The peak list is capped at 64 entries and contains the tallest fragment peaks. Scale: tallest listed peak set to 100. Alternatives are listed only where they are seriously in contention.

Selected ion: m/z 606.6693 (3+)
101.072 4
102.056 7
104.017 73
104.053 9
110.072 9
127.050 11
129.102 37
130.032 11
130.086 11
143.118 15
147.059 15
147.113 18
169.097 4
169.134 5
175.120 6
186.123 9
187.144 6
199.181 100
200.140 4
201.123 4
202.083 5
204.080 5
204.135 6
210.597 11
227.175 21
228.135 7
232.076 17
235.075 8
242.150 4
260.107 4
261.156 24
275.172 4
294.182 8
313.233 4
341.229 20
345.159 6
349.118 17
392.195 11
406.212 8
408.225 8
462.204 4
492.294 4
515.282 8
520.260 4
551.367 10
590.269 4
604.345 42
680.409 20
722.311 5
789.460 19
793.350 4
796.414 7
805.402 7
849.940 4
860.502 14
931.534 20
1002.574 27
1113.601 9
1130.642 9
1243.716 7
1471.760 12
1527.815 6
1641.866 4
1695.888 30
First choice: IINSM[Oxidation]LQAAAGKPVNFK - 99%
Modified residues: oxidation on M5; Elemental formula: C81H136N22O23S; Error: -0.5 ppm; Bonds covered: 11 of 16; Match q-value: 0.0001; Source protein: Global transcriptional regulator CodY (codY, P39779); Location: 9-25; Species: Bacillus subtilis
Annotated peaks:
| m/z | ion |
|---|---|
| 101.072 | imm Q |
| 104.053 | imm M |
| 129.102 | y(1)-H2O |
| 130.086 | y(1)-NH3 |
| 147.113 | y(1) |
| 199.181 | a(2) |
| 227.175 | b(2) |
| 294.182 | y(2) |
| 349.118 | internal NSM[Oxidation] |
| 408.225 | y(3) |
| 462.204 | internal INSM[Oxidation] |
| 604.345 | y(5) |
| 789.460 | y(7) |
| 796.414 | y(15)++ |
| 860.502 | y(8) |
| 931.534 | y(9) |
| 1002.574 | y(10) |
| 1113.601 | y(11)-NH3 |
| 1130.642 | y(11) |
| 1243.716 | y(12) |

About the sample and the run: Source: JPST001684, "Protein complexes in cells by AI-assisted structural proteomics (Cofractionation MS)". Sample from Bacillus subtilis subsp. subtilis str. 168. Sample details: strain: 168. Peptides were generated by digestion with trypsin. Data acquired on Q Exactive.